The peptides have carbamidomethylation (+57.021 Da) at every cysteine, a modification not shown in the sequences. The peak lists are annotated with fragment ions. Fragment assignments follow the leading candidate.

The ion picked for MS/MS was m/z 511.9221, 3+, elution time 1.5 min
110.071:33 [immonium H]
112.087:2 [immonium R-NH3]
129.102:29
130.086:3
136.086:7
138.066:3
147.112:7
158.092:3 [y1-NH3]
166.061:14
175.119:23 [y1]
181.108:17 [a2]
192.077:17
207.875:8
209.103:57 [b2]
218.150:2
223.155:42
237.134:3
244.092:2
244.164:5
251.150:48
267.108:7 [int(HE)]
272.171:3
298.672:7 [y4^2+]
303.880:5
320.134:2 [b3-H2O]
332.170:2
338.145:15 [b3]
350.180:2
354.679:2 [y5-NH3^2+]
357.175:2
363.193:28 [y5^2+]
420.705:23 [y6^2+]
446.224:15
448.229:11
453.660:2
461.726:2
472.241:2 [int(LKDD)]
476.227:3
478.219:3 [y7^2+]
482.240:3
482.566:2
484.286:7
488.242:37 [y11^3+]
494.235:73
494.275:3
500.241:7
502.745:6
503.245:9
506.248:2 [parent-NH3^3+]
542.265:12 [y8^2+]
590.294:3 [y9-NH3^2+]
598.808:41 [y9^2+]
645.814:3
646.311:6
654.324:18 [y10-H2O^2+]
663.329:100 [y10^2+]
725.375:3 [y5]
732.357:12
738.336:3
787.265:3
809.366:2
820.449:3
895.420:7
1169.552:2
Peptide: AHELKDDEHQRR [confident, 99%]
Modifications: none; Molecular formula: C62H100N24O22; Calculated monoisotopic mass: 1532.7444 Da; Error: +0.0 ppm; Matched intensity: 53%; Backbone bonds with an ion: 9 of 11; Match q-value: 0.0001; Observed mass: 1532.744 Da

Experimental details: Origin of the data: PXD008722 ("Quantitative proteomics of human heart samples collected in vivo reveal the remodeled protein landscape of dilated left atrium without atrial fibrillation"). Taxonomy: Homo sapiens. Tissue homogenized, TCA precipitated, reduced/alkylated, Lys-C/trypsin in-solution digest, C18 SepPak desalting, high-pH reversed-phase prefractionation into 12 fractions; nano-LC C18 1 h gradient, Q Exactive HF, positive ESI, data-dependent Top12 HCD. Sample details: material: right atrium biopsy; clinical group: mitral valve regurgitation; fraction: 3. Enzyme: trypsin. Spectra were acquired by HCD fragmentation.